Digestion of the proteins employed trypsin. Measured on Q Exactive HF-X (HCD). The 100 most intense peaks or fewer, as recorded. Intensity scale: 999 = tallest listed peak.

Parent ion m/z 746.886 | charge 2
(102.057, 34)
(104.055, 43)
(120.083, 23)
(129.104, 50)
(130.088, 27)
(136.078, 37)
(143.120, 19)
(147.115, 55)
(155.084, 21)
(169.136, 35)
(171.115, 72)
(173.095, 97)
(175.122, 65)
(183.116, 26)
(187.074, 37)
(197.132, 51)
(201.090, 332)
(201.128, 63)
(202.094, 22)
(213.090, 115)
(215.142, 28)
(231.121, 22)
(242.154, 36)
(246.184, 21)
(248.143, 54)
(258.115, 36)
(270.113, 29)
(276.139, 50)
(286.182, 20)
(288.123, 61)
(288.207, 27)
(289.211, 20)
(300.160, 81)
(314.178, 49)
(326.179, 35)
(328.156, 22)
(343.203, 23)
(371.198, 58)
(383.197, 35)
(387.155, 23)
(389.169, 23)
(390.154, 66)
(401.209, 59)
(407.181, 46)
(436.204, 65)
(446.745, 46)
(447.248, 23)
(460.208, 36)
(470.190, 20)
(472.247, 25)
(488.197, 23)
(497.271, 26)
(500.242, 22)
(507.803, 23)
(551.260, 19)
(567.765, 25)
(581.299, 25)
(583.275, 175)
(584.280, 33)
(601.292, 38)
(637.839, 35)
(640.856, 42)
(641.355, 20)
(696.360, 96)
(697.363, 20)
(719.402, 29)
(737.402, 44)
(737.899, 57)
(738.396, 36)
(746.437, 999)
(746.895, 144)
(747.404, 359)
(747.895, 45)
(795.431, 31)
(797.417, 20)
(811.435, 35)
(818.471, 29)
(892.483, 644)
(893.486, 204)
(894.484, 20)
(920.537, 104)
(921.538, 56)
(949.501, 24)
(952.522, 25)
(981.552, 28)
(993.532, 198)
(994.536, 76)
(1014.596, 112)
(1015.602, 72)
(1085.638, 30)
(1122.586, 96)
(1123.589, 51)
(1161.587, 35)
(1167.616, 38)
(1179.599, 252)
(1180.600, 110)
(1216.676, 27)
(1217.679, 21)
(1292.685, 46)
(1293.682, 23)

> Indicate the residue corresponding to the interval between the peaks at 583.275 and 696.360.
Subtraction gives 113.085, which matches the residue mass of leucine or isoleucine (L/I) (113.084).

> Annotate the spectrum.
175.122 y1 +R; 436.204 y3 +TC[Carbamidomethyl]; 583.275 y4 +F; 696.360 y5 +I; 795.431 y6 +V; 892.483 y7 +P; 446.745 y7(2+); 993.532 y8 +T; 497.271 y8(2+); 1122.586 y9 +E; 1179.599 y10 +G; 1292.685 y11 +I; 201.090 b2 +AE; 314.178 b3 +I; 371.198 b4 +G; 500.242 b5 +E; 601.292 b6 +T; 797.417 b8 +PV; 1161.587 y10-H2O; 581.299 y10-H2O(2+); 637.839 y11-H2O(2+); 173.095 a2; 286.182 a3; 343.203 a4; 472.247 a5; 143.120 int IG-CO; 169.136 int PV-CO; 171.115 int IG; 187.074 int GE; 197.132 int PV; 270.113 int GET-H2O; 288.123 int GET; 300.160 int EIG; 328.156 int ETP; 401.209 int IGET; 102.057 imm(E); 120.083 imm(F); 202.094 b2 M+1; 447.248 y7(2+) M+1; 584.280 y4 M+1; 697.363 y5 M+1; 893.486 y7 M+1; 894.484 y7 M+2; 994.536 y8 M+1; 1123.589 y9 M+1; 1180.600 y10 M+1; 1293.682 y11 M+1

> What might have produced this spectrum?
AEIGETPVIFTC[Carbamidomethyl]R
Assignment confidence: confident, 99%
Lower-ranked matches: none found

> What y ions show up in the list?
y1, y3, y4, y5, y6, y7, y8, y9, y10 and y11.

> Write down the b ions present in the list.
b2, b3, b4, b5, b6 and b8.

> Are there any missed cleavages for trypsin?
No, none.

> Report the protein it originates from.
3-dehydroquinate dehydratase (aroD, A0A1D2KP01, Brochothrix thermosphacta), residues 73 to 85.